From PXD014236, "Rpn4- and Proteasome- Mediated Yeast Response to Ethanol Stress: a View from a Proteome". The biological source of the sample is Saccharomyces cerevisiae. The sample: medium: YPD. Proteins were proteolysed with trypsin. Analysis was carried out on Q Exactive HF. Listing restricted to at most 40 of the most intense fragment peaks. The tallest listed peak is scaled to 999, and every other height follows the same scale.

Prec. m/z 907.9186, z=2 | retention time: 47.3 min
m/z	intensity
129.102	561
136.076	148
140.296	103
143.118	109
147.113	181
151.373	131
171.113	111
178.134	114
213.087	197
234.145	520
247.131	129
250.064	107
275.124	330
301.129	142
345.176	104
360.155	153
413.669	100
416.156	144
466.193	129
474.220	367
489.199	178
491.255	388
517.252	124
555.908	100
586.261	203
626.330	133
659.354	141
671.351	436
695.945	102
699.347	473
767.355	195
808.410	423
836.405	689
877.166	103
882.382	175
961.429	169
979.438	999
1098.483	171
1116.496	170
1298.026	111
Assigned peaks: 129.102 is y1-H2O; 136.076 is imm Y; 143.118 is a2; 147.113 is y1; 171.113 is b2; 213.087 is internal PD; 234.145 is y2; 247.131 is internal HH-CO; 275.124 is internal HH; 301.129 is internal YH; 345.176 is y3-H2O; 360.155 is internal PDF; 416.156 is internal DYH; 474.220 is y4-NH3; 489.199 is internal PDFE; 671.351 is a6; 699.347 is b6; 767.355 is y6; 808.410 is a7; 836.405 is b7; 882.382 is y7; 961.429 is y8-H2O; 979.438 is y8; 1098.483 is y9-H2O; 1116.496 is y9
Call: IGLDYHHPDFEQESK (prob. 0.99)
Formula: C81H115N21O27; Error: -2.5 ppm; Intensity explained: 78%; Bonds covered: 7 of 14; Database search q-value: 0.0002; Source protein: Heat shock protein homolog SSE1 (SSE1, P32589); Residues: 72-86